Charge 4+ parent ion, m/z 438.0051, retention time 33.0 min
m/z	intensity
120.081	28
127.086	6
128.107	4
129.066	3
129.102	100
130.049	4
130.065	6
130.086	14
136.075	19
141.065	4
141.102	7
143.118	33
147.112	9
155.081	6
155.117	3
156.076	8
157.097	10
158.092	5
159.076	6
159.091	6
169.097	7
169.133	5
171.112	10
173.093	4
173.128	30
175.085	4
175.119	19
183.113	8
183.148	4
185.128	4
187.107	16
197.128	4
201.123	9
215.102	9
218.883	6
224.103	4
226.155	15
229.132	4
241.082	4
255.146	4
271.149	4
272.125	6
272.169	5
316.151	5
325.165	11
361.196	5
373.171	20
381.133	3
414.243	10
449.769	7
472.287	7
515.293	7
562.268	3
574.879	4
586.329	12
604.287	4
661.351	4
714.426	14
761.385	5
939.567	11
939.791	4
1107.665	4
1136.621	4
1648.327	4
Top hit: AVGVDVTPAPKKATPAAR, 0.90
Theoretical neutral mass: 1747.9945 Da | Precursor error: -1.8 ppm | Bonds covered: 8 of 17 | Measured neutral mass: 1747.991 Da
What each peak is:
143.12 a2
158.09 y1-NH3
171.11 b2
175.12 y1
229.13 y2-NH3
272.13 internal GVD
316.15 internal DVT
414.24 y4
515.29 y5
586.33 y6
714.43 y7
939.57 y9
1107.67 y11

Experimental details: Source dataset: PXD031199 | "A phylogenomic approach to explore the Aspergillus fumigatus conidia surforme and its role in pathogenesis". The sample: material: conidial surface peptides (trypsin shaving); medium: potato dextrose agar. The peptides result from digestion with trypsin. Acquisition instrument: Q Exactive HF.